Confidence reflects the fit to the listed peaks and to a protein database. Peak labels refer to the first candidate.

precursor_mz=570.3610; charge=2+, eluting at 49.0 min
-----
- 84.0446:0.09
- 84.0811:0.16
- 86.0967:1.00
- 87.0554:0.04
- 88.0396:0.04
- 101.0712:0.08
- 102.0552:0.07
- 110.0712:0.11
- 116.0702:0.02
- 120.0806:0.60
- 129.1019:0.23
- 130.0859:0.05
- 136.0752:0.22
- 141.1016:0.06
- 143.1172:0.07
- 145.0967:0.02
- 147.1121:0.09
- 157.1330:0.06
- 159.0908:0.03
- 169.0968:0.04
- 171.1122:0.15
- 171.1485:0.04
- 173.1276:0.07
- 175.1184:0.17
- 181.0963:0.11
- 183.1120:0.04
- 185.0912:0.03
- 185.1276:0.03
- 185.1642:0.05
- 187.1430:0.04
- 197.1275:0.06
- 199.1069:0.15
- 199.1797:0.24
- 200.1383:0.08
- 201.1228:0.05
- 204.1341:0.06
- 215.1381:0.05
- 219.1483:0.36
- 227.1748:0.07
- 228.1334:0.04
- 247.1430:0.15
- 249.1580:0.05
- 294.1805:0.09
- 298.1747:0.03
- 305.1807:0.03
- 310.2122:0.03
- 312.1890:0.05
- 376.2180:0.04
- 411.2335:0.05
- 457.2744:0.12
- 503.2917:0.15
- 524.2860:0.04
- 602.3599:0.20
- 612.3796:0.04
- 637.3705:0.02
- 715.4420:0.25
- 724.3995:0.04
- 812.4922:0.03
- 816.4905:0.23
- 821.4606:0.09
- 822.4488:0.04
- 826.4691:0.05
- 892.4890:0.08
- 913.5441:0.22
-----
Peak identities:
| m/z | ion |
|---|---|
| 175.1184 | y1 +R |
| 503.2917 | y4 +TQV |
| 602.3599 | y5 +V |
| 715.4420 | y6 +L |
| 816.4905 | y7 +T |
| 913.5441 | y8 +P |
| 457.2744 | y8^2 |
| 227.1748 | b2 +LL |
| 199.1797 | a2 |
| 294.1805 | internal-LPT-H2O |
| 312.1890 | internal-LPT |
| 84.0446 | immonium Q-NH3 |
| 86.0967 | immonium L/I |
| 101.0712 | immonium Q |
Candidate peptides:
1. LLPTLVTQVR (99%)
Calculated monoisotopic mass: 1138.7074 Da
Explained intensity: 42%
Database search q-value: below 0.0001
From protein: SURF1-like protein (PHATRDRAFT_bd1384, B7S471)
Location: 276-285
Measured neutral mass: 1138.707 Da

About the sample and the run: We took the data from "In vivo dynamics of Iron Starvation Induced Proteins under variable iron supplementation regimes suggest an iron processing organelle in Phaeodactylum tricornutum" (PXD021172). The sample material stems from Phaeodactylum tricornutum. Sample conditions: material: cells. Cleavage enzyme: trypsin. The mass spectrometer used for acquisition was Q Exactive Plus.